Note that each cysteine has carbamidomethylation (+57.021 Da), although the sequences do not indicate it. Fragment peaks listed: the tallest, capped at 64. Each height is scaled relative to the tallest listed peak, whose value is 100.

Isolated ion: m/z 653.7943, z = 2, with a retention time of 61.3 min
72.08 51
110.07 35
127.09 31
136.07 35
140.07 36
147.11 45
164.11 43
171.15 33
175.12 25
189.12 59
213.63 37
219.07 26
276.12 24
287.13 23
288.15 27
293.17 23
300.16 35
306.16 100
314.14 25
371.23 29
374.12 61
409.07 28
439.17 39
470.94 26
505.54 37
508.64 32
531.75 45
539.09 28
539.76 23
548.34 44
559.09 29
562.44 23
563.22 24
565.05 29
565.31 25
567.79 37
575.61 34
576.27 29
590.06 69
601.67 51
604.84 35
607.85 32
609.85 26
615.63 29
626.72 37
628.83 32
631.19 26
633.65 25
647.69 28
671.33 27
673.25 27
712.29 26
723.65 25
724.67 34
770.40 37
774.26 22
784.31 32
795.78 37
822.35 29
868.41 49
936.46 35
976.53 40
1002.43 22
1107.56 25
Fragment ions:
mz,ion
175.12,y1 +R
306.16,y2 +M
671.33,y5 +HLD
770.40,y6 +V
531.75,y8^2 +EY
374.12,b3 +EDE
72.08,V immonium
110.07,H immonium
136.07,Y immonium
Peptide matches:
#1 EDEYVHLDMR - very high, 98%
Formula: C55H83N15O20S; Calculated monoisotopic mass: 1305.5660 Da; Precursor mass error: +6.2 ppm; Protein: succinate dehydrogenase (sdhA, I3R8D5); Protein positions: 299-308; Species: Haloferax mediterranei; Cleavage: one end was not made by the enzyme; Residues whose order the peaks leave open: E1-D2, H6-D8

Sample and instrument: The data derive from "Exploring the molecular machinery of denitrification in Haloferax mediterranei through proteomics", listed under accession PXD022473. The material is from Haloferax mediterranei ATCC 33500. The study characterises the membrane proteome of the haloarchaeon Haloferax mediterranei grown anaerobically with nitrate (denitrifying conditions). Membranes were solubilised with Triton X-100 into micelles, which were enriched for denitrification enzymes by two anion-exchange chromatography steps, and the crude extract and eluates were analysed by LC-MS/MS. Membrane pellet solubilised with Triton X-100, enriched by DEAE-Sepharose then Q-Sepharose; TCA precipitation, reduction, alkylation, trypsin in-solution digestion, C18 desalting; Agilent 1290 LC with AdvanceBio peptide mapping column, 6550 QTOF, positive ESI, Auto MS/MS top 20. Conditions of this sample: strain: R-4 (ATCC 33500); material: membrane fraction (detergent micelles); genotype: wild type; treatment: anaerobic with 50 mM nitrate (denitrifying); time: 6 days anaerobic incubation; medium: 20% salt water with 0.5% yeast extract; extract: Triton X-100 solubilised membrane proteins; method: reversed-phase peptide LC, positive ESI QTOF, Auto MS/MS. Proteolysis was carried out with trypsin. Note that fragmentation was by CID.